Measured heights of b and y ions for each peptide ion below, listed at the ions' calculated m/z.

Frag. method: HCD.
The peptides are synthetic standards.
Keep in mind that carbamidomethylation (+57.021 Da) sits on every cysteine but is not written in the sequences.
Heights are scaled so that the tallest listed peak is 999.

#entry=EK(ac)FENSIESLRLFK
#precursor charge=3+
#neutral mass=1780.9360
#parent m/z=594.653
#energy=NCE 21
| Peak m/z | abundance | Annotation |
| :--- | :--- | :--- |
| 300.155 | 40 | b2 |
| 382.245 | 10 | y6++ |
| 446.766 | 20 | y7++ |
| 503.308 | 20 | y8++ |
| 546.824 | 60 | y9++ |
| 603.846 | 150 | y10++ |
| 668.367 | 310 | y11++ |
| 741.901 | 999 | y12++ |
| 763.482 | 10 | y6 |
| 892.525 | 20 | y7 |
$$$$

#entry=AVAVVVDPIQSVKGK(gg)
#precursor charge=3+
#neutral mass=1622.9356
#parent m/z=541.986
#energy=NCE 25
| Peak m/z | abundance | Annotation |
| :--- | :--- | :--- |
| 171.113 | 749 | b2 |
| 242.150 | 659 | b3 |
| 261.156 | 30 | y1 |
| 316.690 | 10 | y5++ |
| 318.177 | 120 | y2 |
| 341.218 | 500 | b4 |
| 380.719 | 80 | y6++ |
| 437.261 | 30 | y7++ |
| 440.287 | 250 | b5 |
| 446.272 | 160 | y3 |
| 485.788 | 999 | y8++ |
| 539.355 | 70 | b6 |
| 543.301 | 549 | y9++ |
| 545.341 | 110 | y4 |
| 592.835 | 509 | y10++ |
| 632.373 | 500 | y5 |
| 642.370 | 879 | y11++ |
| 654.382 | 150 | b7 |
| 691.904 | 290 | y12++ |
| 727.422 | 599 | y13++ |
| 751.435 | 90 | b8 |
| 760.431 | 569 | y6 |
| 864.519 | 30 | b9 |
| 873.515 | 60 | y7 |
| 970.568 | 529 | y8 |
| 1085.595 | 320 | y9 |
| 1184.663 | 110 | y10 |
| 1283.732 | 10 | y11 |
$$$$

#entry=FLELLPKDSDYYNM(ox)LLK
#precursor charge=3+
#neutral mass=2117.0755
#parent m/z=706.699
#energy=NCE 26
| Peak m/z | abundance | Annotation |
| :--- | :--- | :--- |
| 147.113 | 20 | y1 |
| 261.160 | 260 | b2 |
| 390.202 | 150 | b3 |
| 503.286 | 110 | b4 |
| 616.370 | 40 | b5 |
| 661.337 | 10 | b11++ |
| 703.337 | 10 | y11++ |
| 742.869 | 30 | b12++ |
| 751.863 | 999 | y12++ |
| 799.891 | 10 | b13++ |
| 808.405 | 320 | y13++ |
| 864.948 | 250 | y14++ |
| 929.469 | 500 | y15++ |
| 929.950 | 490 | b15++ |
| 986.011 | 60 | y16++ |
| 986.492 | 50 | b16++ |
| 1502.720 | 50 | y12 |
$$$$

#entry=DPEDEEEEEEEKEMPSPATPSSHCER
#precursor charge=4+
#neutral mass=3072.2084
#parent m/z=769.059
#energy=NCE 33
| Peak m/z | abundance | Annotation |
| :--- | :--- | :--- |
| 175.119 | 90 | y1 |
| 213.087 | 180 | b2 |
| 301.129 | 40 | y4++ |
| 304.162 | 20 | y2 |
| 342.130 | 190 | b3 |
| 344.645 | 20 | y5++ |
| 436.688 | 460 | y7++ |
| 457.157 | 130 | b4 |
| 464.192 | 80 | y3 |
| 487.211 | 110 | y8++ |
| 571.256 | 190 | y10++ |
| 586.199 | 70 | b5 |
| 601.251 | 90 | y4 |
| 614.772 | 30 | y11++ |
| 663.299 | 70 | y12++ |
| 688.283 | 120 | y5 |
| 715.242 | 80 | b6 |
| 728.819 | 30 | y13++ |
| 775.315 | 230 | y6 |
| 809.300 | 70 | b13++ |
| 844.284 | 60 | b7 |
| 857.388 | 20 | y15++ |
| 872.368 | 999 | y7 |
| 874.820 | 20 | b14++ |
| 973.416 | 150 | y8 |
| 1044.453 | 80 | y9 |
| 1102.370 | 40 | b9 |
| 1115.473 | 20 | y19++ |
| 1141.505 | 130 | y10 |
| 1228.537 | 50 | y11 |
| 1325.590 | 60 | y12 |
| 1360.455 | 30 | b11 |
$$$$

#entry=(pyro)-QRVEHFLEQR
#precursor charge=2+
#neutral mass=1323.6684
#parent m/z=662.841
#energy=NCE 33
| Peak m/z | abundance | Annotation |
| :--- | :--- | :--- |
| 175.119 | 420 | y1 |
| 268.140 | 410 | b2 |
| 303.178 | 999 | y2 |
| 317.159 | 90 | b5++ |
| 367.209 | 40 | b3 |
| 390.693 | 130 | b6++ |
| 415.219 | 110 | y6++ |
| 432.220 | 110 | y3 |
| 447.235 | 100 | b7++ |
| 479.741 | 30 | y7++ |
| 496.251 | 290 | b4 |
| 511.756 | 140 | b8++ |
| 529.275 | 20 | y8++ |
| 545.304 | 160 | y4 |
| 575.786 | 80 | b9++ |
| 633.310 | 320 | b5 |
| 692.373 | 300 | y5 |
| 780.379 | 150 | b6 |
| 829.432 | 300 | y6 |
| 893.463 | 130 | b7 |
| 958.474 | 110 | y7 |
| 1022.505 | 480 | b8 |
| 1057.542 | 210 | y8 |
| 1150.564 | 130 | b9 |
$$$$